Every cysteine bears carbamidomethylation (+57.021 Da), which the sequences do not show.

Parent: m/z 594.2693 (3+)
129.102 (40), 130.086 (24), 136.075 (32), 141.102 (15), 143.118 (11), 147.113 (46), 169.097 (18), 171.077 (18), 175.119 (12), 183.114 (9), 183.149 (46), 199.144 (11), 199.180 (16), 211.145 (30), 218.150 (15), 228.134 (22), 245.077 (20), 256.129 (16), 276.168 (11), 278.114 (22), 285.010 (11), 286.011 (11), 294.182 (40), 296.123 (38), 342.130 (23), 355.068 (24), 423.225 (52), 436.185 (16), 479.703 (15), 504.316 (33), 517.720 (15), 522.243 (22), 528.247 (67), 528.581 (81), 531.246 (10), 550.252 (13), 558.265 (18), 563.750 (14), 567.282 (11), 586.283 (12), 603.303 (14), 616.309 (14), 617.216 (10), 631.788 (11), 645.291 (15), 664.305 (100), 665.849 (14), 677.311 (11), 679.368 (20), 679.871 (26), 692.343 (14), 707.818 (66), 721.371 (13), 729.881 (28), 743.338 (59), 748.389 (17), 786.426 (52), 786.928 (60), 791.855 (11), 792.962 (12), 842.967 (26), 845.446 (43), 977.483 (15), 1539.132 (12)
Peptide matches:
* (pyro)-QSPASPDRDYSHYFK	0.99
Modified residues: cyclisation to pyroglutamate on the N-terminus | Molecular formula: C80H109N21O26 | Mass error: +0.5 ppm | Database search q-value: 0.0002 | Neutral mass: 1779.786 Da
Labelled peaks:
129.102 40 y1-18
130.086 24 y1-17
136.075 32 imm(Y)
141.102 15 ?
143.118 11 ?
147.113 46 y1
169.097 18 ?
171.077 18 a2
175.119 12 ?
183.114 9 ?
183.149 46 ?
199.144 11 ?
199.180 16 ?
211.145 30 ?
218.150 15 ?
228.134 22 ?
245.077 20 ?
256.129 16 internal SPA
276.168 11 y2-18
278.114 22 b3-18
285.010 11 ?
286.011 11 ?
294.182 40 y2
296.123 38 b3
342.130 23 ?
355.068 24 ?
423.225 52 ?
436.185 16 b5-18
479.703 15 ?
504.316 33 ?
517.720 15 ?
522.243 22 ?
528.247 67 y13^3+
528.581 81 y13^3+ isotope
531.246 10 ?
550.252 13 ?
558.265 18 y8^2+
563.750 14 ?
567.282 11 ?
586.283 12 ?
603.303 14 ?
616.309 14 ?
617.216 10 ?
631.788 11 ?
645.291 15 ?
664.305 100 y10^2+
665.849 14 ?
677.311 11 ?
679.368 20 ?
679.871 26 ?
692.343 14 ?
707.818 66 y11^2+
721.371 13 ?
729.881 28 ?
743.338 59 y12^2+
748.389 17 ?
786.426 52 ?
786.928 60 ?
791.855 11 ?
792.962 12 ?
842.967 26 ?
845.446 43 ?
977.483 15 ?
1539.132 12 ?

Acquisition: Origin (species): Mus musculus. Frozen retinas ground in liquid nitrogen, lysed in SDC buffer, reduced with TCEP, alkylated with chloroacetamide, digested with Lys-C and trypsin, desalted on C18; label-free DDA LC-MS/MS on Q Exactive, MaxQuant/MaxLFQ quantification. Sample conditions: material: retina; genotype: Pde6b rd10 homozygous; health: retinitis pigmentosa model; time: postnatal day 38; setting: dark rearing to postnatal day 28, then cyclic light rearing for 9 days; sex: female. Digestion was done with trypsin. Instrument = Q Exactive; fragmentation = HCD.